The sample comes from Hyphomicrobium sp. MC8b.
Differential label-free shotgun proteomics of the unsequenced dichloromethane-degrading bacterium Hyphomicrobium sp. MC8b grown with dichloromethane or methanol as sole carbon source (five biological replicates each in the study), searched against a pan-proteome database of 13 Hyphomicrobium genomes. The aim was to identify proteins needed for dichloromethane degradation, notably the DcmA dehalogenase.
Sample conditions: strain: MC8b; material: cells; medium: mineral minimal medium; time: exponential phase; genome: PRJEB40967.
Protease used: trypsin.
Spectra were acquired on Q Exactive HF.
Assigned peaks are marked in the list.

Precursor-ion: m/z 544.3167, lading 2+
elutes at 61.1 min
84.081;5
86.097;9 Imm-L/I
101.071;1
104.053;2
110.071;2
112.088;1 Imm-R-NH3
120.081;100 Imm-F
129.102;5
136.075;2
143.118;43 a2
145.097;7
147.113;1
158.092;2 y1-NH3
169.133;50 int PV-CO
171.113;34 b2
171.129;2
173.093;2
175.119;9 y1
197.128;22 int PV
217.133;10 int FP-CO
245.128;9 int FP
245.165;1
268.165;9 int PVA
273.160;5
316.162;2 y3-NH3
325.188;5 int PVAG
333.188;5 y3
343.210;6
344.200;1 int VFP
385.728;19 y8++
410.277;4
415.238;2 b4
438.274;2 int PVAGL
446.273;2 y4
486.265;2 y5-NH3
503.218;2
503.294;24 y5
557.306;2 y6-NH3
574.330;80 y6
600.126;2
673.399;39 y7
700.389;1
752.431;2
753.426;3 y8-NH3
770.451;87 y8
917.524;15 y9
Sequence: AVFPVAGLGTR, secure
Modified residues: none; Molecular formula: C50H82N14O13; Theoretical neutral mass: 1086.6186 Da; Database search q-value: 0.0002; Neutral mass: 1086.619 Da; Order not fixed by the main ion series: A1-V2, G9-T10